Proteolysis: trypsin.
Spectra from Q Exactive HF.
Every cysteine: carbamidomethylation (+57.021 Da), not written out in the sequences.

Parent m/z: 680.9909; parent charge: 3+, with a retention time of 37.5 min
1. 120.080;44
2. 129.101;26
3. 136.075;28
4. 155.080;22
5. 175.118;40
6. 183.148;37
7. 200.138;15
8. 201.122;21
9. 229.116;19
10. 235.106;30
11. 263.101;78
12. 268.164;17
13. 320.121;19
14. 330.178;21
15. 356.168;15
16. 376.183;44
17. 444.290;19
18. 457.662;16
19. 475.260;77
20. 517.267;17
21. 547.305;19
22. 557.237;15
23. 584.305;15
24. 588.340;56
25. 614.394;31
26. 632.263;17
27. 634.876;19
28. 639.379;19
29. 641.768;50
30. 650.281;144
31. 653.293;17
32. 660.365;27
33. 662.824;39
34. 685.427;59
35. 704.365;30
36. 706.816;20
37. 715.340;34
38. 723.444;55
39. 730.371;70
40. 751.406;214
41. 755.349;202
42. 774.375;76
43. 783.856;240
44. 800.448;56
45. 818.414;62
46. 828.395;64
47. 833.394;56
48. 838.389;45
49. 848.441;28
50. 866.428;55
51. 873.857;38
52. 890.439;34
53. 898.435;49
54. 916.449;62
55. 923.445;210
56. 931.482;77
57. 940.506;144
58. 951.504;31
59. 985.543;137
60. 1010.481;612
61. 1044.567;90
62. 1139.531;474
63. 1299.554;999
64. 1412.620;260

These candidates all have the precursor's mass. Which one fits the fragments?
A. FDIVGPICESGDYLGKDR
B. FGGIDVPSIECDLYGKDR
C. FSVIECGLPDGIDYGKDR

Final answer: A, FDIVGPICESGDYLGKDR. In terms of matched b and y ions, the counts are 17 for A, 5 for B and 5 for C.

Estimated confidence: very high, 99%
Fragment annotation: y1 175.12 | y5 588.34 | y6 751.41 | y7 866.43 | y8 923.45 | y9 1010.48 | y10 1139.53 | y11 1299.55 | y11++ 650.28 | y12 1412.62 | y12++ 706.82 | y13++ 755.35 | y14++ 783.86 | y15++ 833.39 | b2 263.10 | b3 376.18 | b4 475.26 | y11-NH3++ 641.77 | a2 235.11 | internal GP 155.08 | internal DI-CO 201.12 | internal DI 229.12 | internal GPI 268.16 | Imm-F 120.08 | Imm-Y 136.08